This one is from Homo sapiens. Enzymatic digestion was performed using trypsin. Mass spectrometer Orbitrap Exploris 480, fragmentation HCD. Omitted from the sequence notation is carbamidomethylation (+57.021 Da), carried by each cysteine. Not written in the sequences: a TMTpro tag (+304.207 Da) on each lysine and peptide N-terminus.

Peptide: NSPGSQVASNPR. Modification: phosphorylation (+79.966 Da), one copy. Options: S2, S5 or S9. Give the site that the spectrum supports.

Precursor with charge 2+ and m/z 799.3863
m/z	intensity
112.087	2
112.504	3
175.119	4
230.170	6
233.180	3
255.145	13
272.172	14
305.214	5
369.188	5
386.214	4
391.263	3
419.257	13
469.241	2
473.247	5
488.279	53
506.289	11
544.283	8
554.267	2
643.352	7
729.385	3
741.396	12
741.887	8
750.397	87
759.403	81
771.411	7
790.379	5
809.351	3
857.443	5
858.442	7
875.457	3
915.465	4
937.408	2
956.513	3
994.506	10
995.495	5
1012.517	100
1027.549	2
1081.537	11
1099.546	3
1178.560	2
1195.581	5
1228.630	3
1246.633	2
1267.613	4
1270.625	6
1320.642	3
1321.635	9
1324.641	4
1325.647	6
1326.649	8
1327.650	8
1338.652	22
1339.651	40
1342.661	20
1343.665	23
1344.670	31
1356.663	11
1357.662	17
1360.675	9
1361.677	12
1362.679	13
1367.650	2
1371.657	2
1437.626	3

y8+ at 858.442, y9+ at 915.465 and y10+ at 1012.517 will fit S2 but will not fit S5. Putting the modification on S2 matches y5+ at 544.283, y6+ at 643.352 and y10+ at 1012.517; putting it on S9 does not. Modification site S2, peptide NS[Phospho]PGSQVASNPR.

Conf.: 99%
Matched peaks:
- 1012.52: y10+
- 750.40: p-H3PO4++
- 488.28: b2-H3PO4+
- 272.17: y2+
- 419.26: b1+
- 255.15: y2-NH3+
- 1081.54: y11-H3PO4+
- 994.51: y10-H2O+
- 544.28: y5+
- 643.35: y6+
- 858.44: y8+
- 771.41: y7+
- 995.50: y10-NH3+
- 305.21: intact tag
- 857.44: b6-H3PO4+
- 369.19: y3-NH3+
- 790.38: p-H2O++
- 473.25: y4+
- 915.47: y9+
- 175.12: y1+
- 386.21: y3+
- 1228.63: b10-H3PO4+
- 956.51: b7-H3PO4+
- 391.26: a1+
- 809.35: b5-H2O+
- 729.39: b5-H3PO4+
- 937.41: b6-H2O+
- 1027.55: b8-H3PO4+
- 112.09: imm(R-NH3)
- 469.24: int(PGSQV)